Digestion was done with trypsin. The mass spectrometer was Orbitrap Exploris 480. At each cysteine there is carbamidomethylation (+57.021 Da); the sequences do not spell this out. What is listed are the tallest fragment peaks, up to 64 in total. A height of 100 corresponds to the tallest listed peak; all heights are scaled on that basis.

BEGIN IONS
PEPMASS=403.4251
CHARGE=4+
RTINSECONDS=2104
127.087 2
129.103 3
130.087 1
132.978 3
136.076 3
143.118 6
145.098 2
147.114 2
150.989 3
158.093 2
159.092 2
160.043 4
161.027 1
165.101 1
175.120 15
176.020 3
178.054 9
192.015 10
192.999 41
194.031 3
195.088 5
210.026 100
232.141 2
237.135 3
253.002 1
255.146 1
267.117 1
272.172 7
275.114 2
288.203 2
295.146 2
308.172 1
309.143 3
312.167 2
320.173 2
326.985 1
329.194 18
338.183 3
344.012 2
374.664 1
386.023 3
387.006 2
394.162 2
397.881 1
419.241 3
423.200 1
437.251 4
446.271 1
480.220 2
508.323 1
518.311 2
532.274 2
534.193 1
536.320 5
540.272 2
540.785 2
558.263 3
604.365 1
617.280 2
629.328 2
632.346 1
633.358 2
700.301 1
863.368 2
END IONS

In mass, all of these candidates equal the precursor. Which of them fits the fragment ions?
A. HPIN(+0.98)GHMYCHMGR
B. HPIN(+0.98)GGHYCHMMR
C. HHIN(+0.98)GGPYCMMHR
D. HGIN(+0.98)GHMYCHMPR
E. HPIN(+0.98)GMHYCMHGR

Option D.

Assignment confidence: 99%
Fragment ions:
* 136.076 = immonium Y
* 158.093 = y1-NH3
* 175.120 = y1
* 195.088 = b2
* 255.146 = y2-NH3
* 272.172 = y2
* 308.172 = b3
* 309.143 = b6(2+)
* 374.664 = b7(2+)
* 423.200 = b4
* 480.220 = b5
* 540.272 = y4
* 617.280 = b6
* 700.301 = y5
* 863.368 = y6